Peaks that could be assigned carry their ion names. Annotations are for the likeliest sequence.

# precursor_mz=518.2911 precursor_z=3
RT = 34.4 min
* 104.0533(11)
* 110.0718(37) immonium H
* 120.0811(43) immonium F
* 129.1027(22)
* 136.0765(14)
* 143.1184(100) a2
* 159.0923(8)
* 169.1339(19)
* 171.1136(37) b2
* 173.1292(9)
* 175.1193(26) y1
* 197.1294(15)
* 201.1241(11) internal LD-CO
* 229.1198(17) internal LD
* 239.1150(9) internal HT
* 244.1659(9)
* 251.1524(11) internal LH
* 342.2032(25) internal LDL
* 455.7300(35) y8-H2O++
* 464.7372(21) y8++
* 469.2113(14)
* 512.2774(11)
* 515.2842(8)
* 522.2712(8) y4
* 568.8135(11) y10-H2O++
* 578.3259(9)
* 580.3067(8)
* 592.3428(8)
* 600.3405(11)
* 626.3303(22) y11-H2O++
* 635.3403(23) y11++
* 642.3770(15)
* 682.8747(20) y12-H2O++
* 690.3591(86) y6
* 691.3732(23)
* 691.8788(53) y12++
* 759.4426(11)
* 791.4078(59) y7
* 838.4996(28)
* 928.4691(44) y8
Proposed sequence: AVLDLLHTPAFAER (almost certain)
Formula: C71H113N19O20; Mass error: +6.8 ppm; Explained intensity: 73%; Bond coverage: 7 of 13; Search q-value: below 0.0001; Order not fixed by the main ion series: A1-V2, D4-L6, P9-A10, F11-E13

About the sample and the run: Species in the dataset: Nitratidesulfovibrio vulgaris str. Hildenborough and Methanococcus maripaludis S2. The digestion used trypsin. These are HCD spectra acquired on Orbitrap Exploris 480.